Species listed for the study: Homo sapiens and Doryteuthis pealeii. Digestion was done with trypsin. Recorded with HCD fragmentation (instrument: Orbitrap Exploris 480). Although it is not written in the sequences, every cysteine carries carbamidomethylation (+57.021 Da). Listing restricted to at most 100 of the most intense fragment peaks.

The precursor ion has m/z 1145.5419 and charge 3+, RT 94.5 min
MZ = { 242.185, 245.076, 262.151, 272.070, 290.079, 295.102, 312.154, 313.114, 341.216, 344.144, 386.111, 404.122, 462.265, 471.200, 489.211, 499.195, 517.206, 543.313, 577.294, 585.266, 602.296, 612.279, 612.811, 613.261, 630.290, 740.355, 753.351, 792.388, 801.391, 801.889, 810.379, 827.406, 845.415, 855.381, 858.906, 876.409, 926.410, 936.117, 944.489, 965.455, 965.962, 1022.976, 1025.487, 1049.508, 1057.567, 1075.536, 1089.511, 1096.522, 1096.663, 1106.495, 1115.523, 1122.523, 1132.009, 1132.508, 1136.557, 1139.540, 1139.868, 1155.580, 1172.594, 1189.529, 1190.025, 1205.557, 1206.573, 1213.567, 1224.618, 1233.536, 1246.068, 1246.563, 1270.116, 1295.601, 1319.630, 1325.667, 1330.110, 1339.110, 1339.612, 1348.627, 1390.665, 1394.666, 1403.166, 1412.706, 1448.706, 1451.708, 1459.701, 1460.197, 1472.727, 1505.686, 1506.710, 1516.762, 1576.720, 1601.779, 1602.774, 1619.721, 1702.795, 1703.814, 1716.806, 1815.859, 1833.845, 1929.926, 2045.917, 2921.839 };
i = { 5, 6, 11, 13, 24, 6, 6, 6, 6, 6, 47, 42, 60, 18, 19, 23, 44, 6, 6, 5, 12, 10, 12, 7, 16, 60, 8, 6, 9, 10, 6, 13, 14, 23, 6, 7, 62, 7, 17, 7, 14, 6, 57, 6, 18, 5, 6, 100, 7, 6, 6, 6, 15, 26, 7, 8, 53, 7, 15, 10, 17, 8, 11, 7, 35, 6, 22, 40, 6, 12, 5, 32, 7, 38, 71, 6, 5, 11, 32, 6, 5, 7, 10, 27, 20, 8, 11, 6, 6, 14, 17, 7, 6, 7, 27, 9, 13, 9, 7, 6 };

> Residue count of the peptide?
A total of 30 residues.

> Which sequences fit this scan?
ECNLLKSVLDSMDNVDEFTKAVADYDSISR
Confidence: 99%
Runners-up: n/a

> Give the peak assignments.
int(LK) (242.19) | int(DE) (245.08) | y2 (262.15) | b2-H2O (272.07) | b2 (290.08) | int(NLL) (341.22) | int(VDE) (344.14) | b3-H2O (386.11) | b3 (404.12) | y4 (462.27) | a4 (489.21) | b4-H2O (499.20) | b4 (517.21) | y5 (577.29) | a5 (602.30) | b5-H2O (612.28) | y11++ (612.81) | b5-NH3 (613.26) | b5 (630.29) | y6 (740.36) | b13++ (753.35) | y14-H2O++ (792.39) | y14++ (801.39) | y14++ 13C (801.89) | b14++ (810.38) | b7-H2O (827.41) | b7 (845.42) | y7 (855.38) | y15++ (858.91) | y8 (926.41) | b8 (944.49) | y17++ (965.46) | y17++ 13C (965.96) | y18++ (1022.98) | y9 (1025.49) | b9 (1057.57) | y10 (1096.52) | y20++ (1132.01) | y20++ 13C (1132.51) | p-H2O+++ (1139.54) | p-NH3+++ (1139.87) | b10-NH3 (1155.58) | b10 (1172.59) | y21++ (1189.53) | y21++ 13C (1190.03) | b21++ (1205.56) | y11 (1224.62) | y22++ (1246.07) | y22++ 13C (1246.56) | y23++ (1295.60) | y12 (1325.67) | y24-H2O++ (1330.11) | y24++ (1339.11) | b24-NH3++ (1339.61) | b12 (1390.67) | y25-NH3++ (1394.67) | y25++ (1403.17) | y26++ (1459.70) | y26++ 13C (1460.20) | y13 (1472.73) | b13 (1505.69) | y14 (1601.78) | y14 13C (1602.77) | b14 (1619.72) | y15 (1716.81) | y16 (1815.86) | b16 (1833.85) | y17 (1929.93)

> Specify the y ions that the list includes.
y2, y4, y5, y6, y7, y8, y9, y10, y11, y12, y13, y14, y15, y16, y17, y18, y20, y21, y22, y23, y24, y25 and y26.

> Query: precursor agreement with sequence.
Theoretical m/z 1145.5412; mass error +0.6 ppm.

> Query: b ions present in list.
b2, b3, b4, b5, b7, b8, b9, b10, b12, b13, b14, b16 and b21.

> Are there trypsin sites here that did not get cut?
The peptide has 2, after K6 and K20.